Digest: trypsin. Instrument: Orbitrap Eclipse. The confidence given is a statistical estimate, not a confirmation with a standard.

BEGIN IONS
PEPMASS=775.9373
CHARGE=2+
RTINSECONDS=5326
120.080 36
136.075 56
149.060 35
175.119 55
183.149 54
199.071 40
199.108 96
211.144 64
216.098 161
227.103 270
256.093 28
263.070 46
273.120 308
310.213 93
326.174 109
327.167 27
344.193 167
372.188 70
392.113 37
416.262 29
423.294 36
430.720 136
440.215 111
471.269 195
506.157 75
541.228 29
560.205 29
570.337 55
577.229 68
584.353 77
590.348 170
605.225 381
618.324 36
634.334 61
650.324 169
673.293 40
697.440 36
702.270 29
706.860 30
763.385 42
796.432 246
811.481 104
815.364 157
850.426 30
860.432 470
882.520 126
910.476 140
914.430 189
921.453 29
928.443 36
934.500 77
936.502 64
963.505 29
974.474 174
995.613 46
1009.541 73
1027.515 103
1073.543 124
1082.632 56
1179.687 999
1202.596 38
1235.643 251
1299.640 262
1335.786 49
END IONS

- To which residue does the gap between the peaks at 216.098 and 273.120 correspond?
  Taking the difference yields 57.022, in agreement with glycine (G), residue mass 57.021.

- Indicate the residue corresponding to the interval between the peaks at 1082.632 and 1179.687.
  Measured gap 97.055 versus residue mass 97.053: a match to proline (P).

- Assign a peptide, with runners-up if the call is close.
  SQGVPSLANLLPGAAR
Reliability: confident
Also possible: none

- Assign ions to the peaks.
  175.12 → y1
199.07 → b2-NH3
216.10 → b2
256.09 → b3-NH3
273.12 → b3
344.19 → a4
372.19 → b4
471.27 → y5
584.35 → y6
590.35 → y12(2+)
697.44 → y7
811.48 → y8
882.52 → y9
995.61 → y10
1082.63 → y11
1179.69 → y12
1335.79 → y14
Probably co-isolated: M(ox)DENVPLVIPEVNPEAM(ox)AGIR, 3+, precursor 776.05. Ions: b2 263.07, b3 392.11, y4 416.26, b4 506.16, b5 605.23, y6 634.33, b7 815.36, y8 860.43, b8 914.43, y9 974.47, b9 1027.52, y10 1073.54, y12 1299.64